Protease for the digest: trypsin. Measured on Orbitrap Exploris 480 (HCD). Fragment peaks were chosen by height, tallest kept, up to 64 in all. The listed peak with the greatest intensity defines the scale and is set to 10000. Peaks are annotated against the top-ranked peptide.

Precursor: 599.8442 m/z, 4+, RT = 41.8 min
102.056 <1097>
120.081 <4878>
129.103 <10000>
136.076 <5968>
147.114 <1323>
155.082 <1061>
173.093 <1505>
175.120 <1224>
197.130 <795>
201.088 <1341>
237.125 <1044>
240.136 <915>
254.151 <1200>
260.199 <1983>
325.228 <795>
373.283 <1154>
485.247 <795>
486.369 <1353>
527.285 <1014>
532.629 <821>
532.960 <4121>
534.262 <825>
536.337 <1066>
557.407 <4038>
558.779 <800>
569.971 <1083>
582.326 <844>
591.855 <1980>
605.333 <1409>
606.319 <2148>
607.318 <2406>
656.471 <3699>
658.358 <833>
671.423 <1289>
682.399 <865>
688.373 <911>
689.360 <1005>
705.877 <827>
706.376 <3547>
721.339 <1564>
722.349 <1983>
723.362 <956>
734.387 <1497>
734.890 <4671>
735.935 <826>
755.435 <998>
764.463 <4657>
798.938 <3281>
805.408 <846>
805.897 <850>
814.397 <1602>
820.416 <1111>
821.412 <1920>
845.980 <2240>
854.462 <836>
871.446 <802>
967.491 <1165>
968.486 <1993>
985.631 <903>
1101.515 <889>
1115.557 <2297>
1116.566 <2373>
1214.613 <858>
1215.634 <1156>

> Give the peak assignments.
m/z 102.056: imm. E
m/z 129.103: y1-H2O
m/z 136.076: imm. Y
m/z 147.114: y1
m/z 260.199: y2
m/z 373.283: y3
m/z 486.369: y4
m/z 557.407: y5
m/z 605.333: b5
m/z 656.471: y6
m/z 671.423: y12++
m/z 688.373: b6-H2O
m/z 689.360: b6-NH3
m/z 706.376: b6
m/z 735.935: y13++
m/z 755.435: y14-H2O++
m/z 764.463: y14++
m/z 805.897: b14-NH3++
m/z 814.397: b14++
m/z 845.980: y15++
m/z 985.631: y9

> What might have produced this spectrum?
1. VKDYVTYGEIDKDTLVALILK, 99%
Probable second peptide in the scan: AEKGPVVFFVDHFFR (3+, m/z 598.99): y1 175.120, b2 201.088, b6 582.326, y4 606.319, y5 721.339, y6 820.416